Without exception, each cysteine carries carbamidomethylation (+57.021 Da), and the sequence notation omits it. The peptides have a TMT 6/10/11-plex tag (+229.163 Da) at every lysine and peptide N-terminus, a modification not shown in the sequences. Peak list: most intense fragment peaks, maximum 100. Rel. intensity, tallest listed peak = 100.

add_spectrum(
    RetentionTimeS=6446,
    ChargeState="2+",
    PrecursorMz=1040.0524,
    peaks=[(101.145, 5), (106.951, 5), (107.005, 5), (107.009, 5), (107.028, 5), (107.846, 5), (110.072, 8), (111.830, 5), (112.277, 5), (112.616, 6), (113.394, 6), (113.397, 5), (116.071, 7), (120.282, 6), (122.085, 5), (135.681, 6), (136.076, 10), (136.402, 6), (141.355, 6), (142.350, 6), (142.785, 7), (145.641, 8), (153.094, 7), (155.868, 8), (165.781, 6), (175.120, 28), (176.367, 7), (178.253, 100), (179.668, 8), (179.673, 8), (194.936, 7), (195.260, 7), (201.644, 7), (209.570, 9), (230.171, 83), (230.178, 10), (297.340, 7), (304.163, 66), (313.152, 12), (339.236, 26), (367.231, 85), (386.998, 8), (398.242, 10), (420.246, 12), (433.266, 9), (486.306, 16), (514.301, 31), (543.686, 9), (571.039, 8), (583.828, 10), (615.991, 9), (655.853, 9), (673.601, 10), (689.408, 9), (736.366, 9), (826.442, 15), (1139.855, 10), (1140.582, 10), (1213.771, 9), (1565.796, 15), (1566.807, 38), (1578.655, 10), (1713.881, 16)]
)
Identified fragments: 367.231 b1; 230.171 whole tag; 304.163 y2; 514.301 b2; 175.120 y1; 339.236 a1; 486.306 a2; 1565.796 y14; 826.442 b5; 313.152 int. PTN; 1140.582 y10; 136.076 Imm-Y; 736.366 y6; 110.072 Imm-H
Top hit: HFPTNLYAGILGFDER
Probability correct: 0.90
Close rivals: none close
Modifications: only the fixed ones | Formula: C94[13C]4H144N23[15N]O26 | Calculated mass: 2078.0788 Da | Precursor mass error: +5.5 ppm | Explained intensity: 46% | Backbone bonds with an ion: 7 of 15 | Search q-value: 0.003 | From protein: LemA family protein (Dhaf_0874, B8FX51) | Residues: 151-166 | Organism: Desulfitobacterium hafniense | Measured neutral mass: 2078.090 Da

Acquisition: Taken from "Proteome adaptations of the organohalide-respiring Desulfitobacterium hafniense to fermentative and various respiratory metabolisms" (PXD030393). Origin (species): Desulfitobacterium hafniense DCB-2. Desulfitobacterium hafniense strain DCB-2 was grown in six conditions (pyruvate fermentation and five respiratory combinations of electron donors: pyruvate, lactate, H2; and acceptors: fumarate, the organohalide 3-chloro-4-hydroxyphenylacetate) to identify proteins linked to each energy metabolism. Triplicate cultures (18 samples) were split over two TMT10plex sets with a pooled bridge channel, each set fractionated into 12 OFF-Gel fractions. Sample details: strain: DCB-2; material: cells; extract: OFF-Gel peptide fraction; fraction: 05. Proteins were proteolysed with trypsin. Fragment spectra were generated by HCD and measured on Orbitrap Fusion Lumos.